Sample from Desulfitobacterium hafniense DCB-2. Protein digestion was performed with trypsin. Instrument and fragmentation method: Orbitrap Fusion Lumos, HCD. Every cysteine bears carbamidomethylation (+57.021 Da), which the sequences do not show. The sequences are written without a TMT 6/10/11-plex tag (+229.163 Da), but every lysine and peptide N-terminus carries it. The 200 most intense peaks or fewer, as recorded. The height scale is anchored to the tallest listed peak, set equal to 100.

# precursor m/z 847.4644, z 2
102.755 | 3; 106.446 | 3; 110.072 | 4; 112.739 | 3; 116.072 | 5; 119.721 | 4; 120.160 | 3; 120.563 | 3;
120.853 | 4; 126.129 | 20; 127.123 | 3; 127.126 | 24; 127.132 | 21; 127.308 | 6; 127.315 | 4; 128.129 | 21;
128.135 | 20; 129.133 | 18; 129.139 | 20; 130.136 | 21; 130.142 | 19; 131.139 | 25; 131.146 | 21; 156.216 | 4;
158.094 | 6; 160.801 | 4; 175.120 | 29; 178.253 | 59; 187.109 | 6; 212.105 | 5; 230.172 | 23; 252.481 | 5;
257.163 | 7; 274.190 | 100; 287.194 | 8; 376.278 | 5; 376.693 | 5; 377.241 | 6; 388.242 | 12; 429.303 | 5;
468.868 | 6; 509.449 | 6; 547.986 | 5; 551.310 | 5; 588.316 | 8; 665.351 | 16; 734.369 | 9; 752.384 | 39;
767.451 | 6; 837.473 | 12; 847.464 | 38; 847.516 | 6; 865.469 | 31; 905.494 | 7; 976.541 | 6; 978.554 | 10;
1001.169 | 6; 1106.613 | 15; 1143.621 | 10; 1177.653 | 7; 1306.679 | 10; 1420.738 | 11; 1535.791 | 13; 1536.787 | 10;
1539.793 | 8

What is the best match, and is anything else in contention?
{"GTYNSIIQAAGDVR": "99%"}

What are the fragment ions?
  126.129 tag reporter
  127.123 tag reporter
  127.126 tag reporter
  127.132 tag reporter
  128.129 tag reporter
  128.135 tag reporter
  129.133 tag reporter
  129.139 tag reporter
  130.136 tag reporter
  130.142 tag reporter
  131.139 tag reporter
  131.146 tag reporter
  158.094 y1-NH3
  175.120 y1
  230.172 cleaved tag
  257.163 y2-NH3
  274.190 y2
  287.194 b1
  388.242 b2
  551.310 b3
  588.316 y6
  665.351 b4
  734.369 b5-H2O
  752.384 b5
  837.473 a6
  847.464 parent++
  865.469 b6
  978.554 b7
  1106.613 b8
  1143.621 y11
  1177.653 b9
  1306.679 y12
  1420.738 b12

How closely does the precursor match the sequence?
Compared with the calculated m/z (847.4572), the error amounts to +8.5 ppm.

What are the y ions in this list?
y1, y2, y6, y11 and y12.

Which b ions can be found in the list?
b1, b2, b3, b4, b5, b6, b7, b8, b9 and b12.